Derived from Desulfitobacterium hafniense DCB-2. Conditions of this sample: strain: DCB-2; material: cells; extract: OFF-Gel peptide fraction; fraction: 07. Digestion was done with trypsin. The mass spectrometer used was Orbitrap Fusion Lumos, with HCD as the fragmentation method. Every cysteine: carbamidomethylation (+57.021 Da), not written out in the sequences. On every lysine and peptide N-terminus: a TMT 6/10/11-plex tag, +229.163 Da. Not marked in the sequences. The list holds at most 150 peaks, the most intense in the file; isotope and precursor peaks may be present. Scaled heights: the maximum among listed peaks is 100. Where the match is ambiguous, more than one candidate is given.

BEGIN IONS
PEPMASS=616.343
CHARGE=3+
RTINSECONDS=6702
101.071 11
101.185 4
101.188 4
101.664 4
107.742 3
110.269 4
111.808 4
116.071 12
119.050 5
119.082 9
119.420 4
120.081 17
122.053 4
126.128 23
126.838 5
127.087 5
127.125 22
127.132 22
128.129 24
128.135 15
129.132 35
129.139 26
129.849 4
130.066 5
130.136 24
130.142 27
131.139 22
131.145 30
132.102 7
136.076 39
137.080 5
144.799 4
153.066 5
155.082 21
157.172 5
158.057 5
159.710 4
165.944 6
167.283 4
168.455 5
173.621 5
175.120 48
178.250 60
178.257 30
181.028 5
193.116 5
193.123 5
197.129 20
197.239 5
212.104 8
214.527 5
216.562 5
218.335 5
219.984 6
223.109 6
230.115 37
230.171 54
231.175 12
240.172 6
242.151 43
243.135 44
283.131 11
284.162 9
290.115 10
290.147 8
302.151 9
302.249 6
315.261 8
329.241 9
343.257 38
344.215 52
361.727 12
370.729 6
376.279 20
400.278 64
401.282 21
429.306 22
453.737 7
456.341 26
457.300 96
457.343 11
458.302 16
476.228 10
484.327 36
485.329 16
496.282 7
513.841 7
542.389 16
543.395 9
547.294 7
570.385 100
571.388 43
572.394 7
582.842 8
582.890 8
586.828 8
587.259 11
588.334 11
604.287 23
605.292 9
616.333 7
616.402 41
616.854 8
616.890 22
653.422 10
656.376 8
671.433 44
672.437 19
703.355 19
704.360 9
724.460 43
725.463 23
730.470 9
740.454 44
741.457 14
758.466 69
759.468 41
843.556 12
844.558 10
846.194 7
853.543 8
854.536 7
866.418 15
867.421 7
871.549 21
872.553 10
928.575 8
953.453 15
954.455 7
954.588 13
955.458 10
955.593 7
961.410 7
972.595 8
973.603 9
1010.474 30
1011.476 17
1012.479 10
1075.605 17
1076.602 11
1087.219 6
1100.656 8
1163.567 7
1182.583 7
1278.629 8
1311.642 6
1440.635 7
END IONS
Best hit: NLLPGLGSYVQWDR - 0.99
PTMs: only the fixed ones
Formula: C82[13C]4H132N21[15N]O23
Monoisotopic mass: 1845.9940 Da
Protein match: Chorismate synthase (aroC, B8FQ92)
Position in protein: 218-231
Species: Desulfitobacterium hafniense
Peak labels: 175.12 -> y1, 290.15 -> y2, 476.23 -> y3, 604.29 -> y4, 703.36 -> y5, 866.42 -> y6, 953.45 -> y7, 1010.47 -> y8, 344.22 -> b1, 457.30 -> b2, 570.39 -> b3, 724.46 -> b5, 587.26 -> y4-NH3, 429.31 -> a2, 542.39 -> a3, 101.07 -> imm(Q), 136.08 -> imm(Y), 230.17 -> intact tag, 126.13 -> tag reporter, 127.13 -> tag reporter, 127.13 -> tag reporter, 128.13 -> tag reporter, 128.14 -> tag reporter, 129.13 -> tag reporter, 129.14 -> tag reporter, 130.14 -> tag reporter, 130.14 -> tag reporter, 131.14 -> tag reporter, 131.15 -> tag reporter, 137.08 -> imm(Y) isotope, 231.18 -> intact tag isotope, 458.30 -> b2 isotope, 543.40 -> a3 isotope, 571.39 -> b3 isotope, 572.39 -> b3 2nd isotope, 605.29 -> y4 isotope, 704.36 -> y5 isotope, 725.46 -> b5 isotope, 867.42 -> y6 isotope, 954.46 -> y7 isotope, 1011.48 -> y8 isotope, 1012.48 -> y8 2nd isotope